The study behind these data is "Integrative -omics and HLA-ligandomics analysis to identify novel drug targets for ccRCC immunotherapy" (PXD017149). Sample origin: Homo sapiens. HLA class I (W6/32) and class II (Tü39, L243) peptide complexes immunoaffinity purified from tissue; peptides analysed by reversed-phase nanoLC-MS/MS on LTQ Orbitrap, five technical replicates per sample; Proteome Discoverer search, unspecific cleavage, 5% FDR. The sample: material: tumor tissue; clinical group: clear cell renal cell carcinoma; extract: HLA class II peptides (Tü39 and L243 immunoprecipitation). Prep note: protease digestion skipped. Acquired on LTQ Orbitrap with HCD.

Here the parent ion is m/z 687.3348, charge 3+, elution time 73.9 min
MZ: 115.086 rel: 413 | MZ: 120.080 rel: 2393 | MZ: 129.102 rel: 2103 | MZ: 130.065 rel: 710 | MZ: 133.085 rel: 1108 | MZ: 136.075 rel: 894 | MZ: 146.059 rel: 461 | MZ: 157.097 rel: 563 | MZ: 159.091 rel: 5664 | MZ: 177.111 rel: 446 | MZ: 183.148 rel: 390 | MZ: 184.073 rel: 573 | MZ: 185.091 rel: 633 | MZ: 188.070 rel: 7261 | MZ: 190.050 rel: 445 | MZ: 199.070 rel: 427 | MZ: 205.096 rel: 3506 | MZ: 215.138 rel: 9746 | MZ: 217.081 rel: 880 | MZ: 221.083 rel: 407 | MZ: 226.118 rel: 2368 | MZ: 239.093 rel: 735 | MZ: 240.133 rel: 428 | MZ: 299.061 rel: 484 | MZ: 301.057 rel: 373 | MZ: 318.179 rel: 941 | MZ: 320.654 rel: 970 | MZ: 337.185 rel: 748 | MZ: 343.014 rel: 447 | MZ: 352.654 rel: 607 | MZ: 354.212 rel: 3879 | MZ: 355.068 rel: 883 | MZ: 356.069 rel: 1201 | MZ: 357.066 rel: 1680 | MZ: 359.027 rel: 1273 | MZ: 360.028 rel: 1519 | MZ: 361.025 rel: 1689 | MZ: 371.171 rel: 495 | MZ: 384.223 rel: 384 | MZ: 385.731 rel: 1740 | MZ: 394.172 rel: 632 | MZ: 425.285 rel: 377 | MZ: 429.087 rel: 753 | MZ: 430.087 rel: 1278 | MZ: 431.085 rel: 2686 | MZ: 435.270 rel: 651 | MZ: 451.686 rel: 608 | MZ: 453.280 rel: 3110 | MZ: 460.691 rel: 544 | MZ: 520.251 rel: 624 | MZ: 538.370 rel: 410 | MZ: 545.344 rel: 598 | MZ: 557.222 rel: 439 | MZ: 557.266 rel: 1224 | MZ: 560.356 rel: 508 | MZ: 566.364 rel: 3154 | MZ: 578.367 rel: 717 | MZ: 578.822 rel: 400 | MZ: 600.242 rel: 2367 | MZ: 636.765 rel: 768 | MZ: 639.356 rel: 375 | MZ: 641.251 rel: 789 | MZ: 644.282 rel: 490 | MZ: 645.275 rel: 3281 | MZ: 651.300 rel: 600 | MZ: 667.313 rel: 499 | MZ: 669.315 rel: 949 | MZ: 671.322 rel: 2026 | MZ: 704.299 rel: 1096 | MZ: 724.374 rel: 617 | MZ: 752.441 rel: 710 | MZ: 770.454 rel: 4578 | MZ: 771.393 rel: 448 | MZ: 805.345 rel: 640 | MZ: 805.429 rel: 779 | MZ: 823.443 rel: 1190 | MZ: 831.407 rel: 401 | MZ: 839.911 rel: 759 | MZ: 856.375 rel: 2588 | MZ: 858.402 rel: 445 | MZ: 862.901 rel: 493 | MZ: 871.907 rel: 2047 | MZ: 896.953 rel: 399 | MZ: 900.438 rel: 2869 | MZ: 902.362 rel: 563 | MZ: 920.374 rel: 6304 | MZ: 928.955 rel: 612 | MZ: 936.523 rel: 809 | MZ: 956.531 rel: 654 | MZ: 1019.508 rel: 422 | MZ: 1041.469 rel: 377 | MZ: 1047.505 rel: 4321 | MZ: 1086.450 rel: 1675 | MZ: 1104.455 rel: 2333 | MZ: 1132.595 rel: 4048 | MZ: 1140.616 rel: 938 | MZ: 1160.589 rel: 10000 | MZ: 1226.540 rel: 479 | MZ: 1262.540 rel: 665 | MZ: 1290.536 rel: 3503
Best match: DGRDIM(ox)TDPSWPQKVIW (0.99)
PTMs: oxidation on M6
Formula: C92H138N24O28S
Calculated monoisotopic mass: 2058.9833 Da
Share of listed intensity explained: 38%
Cleavages seen: 9 of 16
Protein: Collagen alpha-1(XV) chain (COL15A1, P39059)
Observed mass: 2058.983 Da
Peak annotations: imm W at 159.091, y1 at 205.096, y2 at 318.179, b6(2+) at 352.654, int. PQK at 354.212, int. PSW at 371.171, y6(2+) at 385.731, b7-H2O(2+) at 394.172, b8-H2O(2+) at 451.686, int. PQKV at 453.280, b8(2+) at 460.691, y4 at 545.344, b5 at 557.266, int. PQKVI at 566.364, b11-H2O(2+) at 636.765, b6 at 704.299, int. PSWPQK at 724.374, y6 at 770.454, b7 at 805.345, b8-CH4SO at 856.375, b15-H2O(2+) at 862.901, b15(2+) at 871.907, b8-H2O at 902.362, b8 at 920.374, y7 at 956.531, b10-H2O at 1086.450, b10 at 1104.455, y9 at 1140.616, b11-CH4SO at 1226.540, a11 at 1262.540, b11 at 1290.536